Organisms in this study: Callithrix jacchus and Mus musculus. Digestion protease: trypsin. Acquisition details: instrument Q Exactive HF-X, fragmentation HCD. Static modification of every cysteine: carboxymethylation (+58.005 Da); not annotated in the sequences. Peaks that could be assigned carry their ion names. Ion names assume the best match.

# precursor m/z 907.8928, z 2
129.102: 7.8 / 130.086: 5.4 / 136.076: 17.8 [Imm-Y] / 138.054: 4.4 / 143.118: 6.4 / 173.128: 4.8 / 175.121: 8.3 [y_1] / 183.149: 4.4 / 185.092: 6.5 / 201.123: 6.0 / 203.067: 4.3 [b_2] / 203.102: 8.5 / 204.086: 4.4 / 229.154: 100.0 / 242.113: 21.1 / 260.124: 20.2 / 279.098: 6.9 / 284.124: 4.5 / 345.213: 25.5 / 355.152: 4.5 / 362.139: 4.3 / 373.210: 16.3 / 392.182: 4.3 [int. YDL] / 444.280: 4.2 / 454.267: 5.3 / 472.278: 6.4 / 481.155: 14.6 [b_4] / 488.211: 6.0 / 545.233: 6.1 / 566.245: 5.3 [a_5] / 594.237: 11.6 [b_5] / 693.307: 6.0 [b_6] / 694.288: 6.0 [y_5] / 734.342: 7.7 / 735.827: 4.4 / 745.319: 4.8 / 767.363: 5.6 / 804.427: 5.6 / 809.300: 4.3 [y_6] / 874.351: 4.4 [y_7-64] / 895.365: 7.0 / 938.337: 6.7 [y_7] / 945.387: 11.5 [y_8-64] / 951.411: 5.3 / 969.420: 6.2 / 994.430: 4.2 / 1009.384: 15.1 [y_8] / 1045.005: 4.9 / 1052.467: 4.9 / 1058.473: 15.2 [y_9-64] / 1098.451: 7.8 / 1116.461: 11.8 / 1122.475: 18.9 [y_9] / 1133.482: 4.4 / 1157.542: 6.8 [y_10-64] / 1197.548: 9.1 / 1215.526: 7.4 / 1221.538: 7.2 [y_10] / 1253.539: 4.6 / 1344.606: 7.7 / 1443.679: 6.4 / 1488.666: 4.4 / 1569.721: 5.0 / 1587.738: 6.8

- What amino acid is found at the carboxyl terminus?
  That is arginine (R).

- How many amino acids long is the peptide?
  15 residues long.

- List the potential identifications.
  SDYDLVLAEDEEM[Oxidation]NR [confident]

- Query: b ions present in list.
  b2, b4, b5 and b6.

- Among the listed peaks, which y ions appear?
  y1, y5, y6, y7, y8, y9 and y10.